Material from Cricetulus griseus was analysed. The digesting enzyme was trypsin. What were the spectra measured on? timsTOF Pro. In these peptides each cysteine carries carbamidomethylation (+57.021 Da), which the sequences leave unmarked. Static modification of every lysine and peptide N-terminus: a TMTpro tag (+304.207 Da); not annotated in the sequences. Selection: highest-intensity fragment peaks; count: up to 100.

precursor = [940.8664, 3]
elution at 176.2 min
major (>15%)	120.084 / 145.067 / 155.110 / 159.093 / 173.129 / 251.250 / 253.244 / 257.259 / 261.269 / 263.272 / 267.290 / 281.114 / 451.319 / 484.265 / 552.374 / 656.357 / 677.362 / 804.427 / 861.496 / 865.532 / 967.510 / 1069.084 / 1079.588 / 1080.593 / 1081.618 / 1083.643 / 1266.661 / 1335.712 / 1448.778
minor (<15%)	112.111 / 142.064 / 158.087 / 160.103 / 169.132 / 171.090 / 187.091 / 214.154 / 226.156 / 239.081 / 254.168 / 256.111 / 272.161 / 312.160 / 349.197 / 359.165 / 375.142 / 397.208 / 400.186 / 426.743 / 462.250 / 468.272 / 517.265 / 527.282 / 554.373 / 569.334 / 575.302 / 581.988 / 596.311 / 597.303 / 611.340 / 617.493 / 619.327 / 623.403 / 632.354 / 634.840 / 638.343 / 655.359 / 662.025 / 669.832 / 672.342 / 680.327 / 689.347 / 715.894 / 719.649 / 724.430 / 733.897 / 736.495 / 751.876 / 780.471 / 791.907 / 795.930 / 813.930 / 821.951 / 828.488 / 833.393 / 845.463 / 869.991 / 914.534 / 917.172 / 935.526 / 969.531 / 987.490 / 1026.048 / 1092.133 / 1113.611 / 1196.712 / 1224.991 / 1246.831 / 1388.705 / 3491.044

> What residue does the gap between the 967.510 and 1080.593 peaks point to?
Gap: 113.083 | Match: leucine or isoleucine (L/I) | Residue mass: 113.084

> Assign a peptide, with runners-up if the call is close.
1. YSTPVDIWSIGTIFAELATK (0.90)

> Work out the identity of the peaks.
ion	m/z
imm(W)	159.093
internal IGT	272.161
y1	451.319
b1	468.272
y2	552.374
y3	623.403
b3-H2O	638.343
b3	656.357
y4	736.495
y5	865.532
b6	967.510
b7	1080.593
y7	1083.643
y8	1196.712
b8	1266.661
b9-H2O	1335.712
b10-H2O	1448.778

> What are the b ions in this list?
b1, b3, b6, b7 and b8.